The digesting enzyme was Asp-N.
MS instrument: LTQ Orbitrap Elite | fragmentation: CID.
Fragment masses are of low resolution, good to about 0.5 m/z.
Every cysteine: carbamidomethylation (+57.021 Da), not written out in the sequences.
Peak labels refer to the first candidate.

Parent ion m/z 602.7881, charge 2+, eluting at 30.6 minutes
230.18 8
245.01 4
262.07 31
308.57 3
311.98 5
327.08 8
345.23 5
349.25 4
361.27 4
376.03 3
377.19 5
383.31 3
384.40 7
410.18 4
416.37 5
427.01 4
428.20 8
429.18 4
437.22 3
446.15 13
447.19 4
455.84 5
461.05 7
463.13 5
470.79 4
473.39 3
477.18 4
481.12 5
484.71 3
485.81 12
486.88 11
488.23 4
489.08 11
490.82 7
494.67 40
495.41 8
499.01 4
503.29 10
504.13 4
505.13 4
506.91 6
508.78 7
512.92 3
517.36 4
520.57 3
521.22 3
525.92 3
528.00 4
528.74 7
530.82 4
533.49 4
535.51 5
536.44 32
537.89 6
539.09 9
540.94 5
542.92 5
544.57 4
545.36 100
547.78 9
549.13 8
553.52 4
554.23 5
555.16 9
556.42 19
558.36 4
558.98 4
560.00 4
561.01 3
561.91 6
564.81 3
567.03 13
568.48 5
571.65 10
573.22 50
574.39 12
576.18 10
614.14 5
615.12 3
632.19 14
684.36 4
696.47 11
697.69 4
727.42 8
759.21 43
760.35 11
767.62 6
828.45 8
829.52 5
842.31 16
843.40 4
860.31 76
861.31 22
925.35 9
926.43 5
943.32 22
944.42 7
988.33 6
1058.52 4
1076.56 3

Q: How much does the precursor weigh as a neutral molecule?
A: It comes to 1203.562 Da, via (m/z − 1.00728) × 2.

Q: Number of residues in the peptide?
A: 11 amino acid residues.

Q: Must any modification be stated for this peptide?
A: No, none to report.

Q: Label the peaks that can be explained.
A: 245.01 y2-NH3 | 262.07 y2 | 327.08 b3-H2O | 377.19 y3 | 428.20 b4-H2O | 446.15 b4 | 447.19 b4 isotope | 485.81 y9-H2O(2+) | 494.67 y9(2+) | 503.29 b5 | 504.13 b5 isotope | 536.44 y10-H2O(2+) | 545.36 y10(2+) | 555.16 y5-H2O | 573.22 y5 | 574.39 y5 isotope | 614.14 b6-H2O | 632.19 b6 | 759.21 y7 | 760.35 y7 isotope | 842.31 y8-H2O | 843.40 y8-H2O isotope | 860.31 y8 | 861.31 y8 isotope | 925.35 b9-H2O | 943.32 b9 | 944.42 b9 isotope | 988.33 y9

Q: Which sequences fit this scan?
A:
1) DTKTGEPVDDK - 0.99